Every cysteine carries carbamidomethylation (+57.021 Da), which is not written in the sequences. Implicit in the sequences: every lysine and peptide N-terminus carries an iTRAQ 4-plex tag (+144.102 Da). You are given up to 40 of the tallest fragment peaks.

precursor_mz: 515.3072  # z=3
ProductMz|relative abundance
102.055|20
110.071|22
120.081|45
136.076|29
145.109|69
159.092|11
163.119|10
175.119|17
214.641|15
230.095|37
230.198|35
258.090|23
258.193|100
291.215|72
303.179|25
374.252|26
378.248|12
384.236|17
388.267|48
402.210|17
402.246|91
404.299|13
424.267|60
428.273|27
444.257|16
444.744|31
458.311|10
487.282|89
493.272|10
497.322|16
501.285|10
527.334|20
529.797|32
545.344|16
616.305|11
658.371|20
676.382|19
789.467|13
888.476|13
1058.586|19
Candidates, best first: {"SLLSMLVEVHK": "98%"}
PTMs: only the fixed ones | Molecular formula: C64[13C]6H122N16[15N]2O18S | Calculated monoisotopic mass: 1542.9047 Da | Mass error: -3.2 ppm | Share of listed intensity explained: 25% | Cleavages seen: 6 of 10
What each peak is: [(291.22, "y1 +K"), (428.27, "y2 +H"), (214.64, "y2++"), (458.31, "b3 +SLL"), (545.34, "b4 +S"), (676.38, "b5 +M"), (789.47, "b6 +L"), (658.37, "b5-H2O"), (102.06, "E immonium"), (110.07, "H immonium"), (145.11, "cleaved tag")]

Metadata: Derived from Mus musculus. Recorded for this sample: material: sperm; itraq mix: Cmtm4 knockout and wild type. Digestion: trypsin. Note that the instrument was Q Exactive.